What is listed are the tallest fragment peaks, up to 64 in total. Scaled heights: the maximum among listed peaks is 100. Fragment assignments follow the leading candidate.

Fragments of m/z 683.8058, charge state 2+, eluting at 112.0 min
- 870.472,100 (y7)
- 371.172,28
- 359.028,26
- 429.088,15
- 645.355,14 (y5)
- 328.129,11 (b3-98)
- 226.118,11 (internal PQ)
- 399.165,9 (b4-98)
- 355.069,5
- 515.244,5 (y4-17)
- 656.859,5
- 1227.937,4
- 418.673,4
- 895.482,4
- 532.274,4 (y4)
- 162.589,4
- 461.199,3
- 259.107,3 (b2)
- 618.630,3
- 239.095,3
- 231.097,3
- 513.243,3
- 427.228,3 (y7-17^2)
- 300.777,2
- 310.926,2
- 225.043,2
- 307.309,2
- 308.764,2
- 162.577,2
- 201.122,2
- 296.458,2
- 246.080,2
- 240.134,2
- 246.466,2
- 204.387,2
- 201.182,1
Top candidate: [Gln->pyro-Glu]-QFS[Phospho]APQLQQEK
ID confidence: 99%
Modifications: cyclisation to pyroglutamate on the N-terminus and phosphorylation on S3
Monoisotopic mass: 1365.5966 Da
Precursor error: +0.3 ppm
Explained intensity: 54%
Bonds covered: 4 of 10
Measured neutral mass: 1365.597 Da

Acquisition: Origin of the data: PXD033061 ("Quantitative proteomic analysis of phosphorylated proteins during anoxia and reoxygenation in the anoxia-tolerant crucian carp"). Sample source (organism): Carassius carassius. enzyme=trypsin. Recorded on Q Exactive.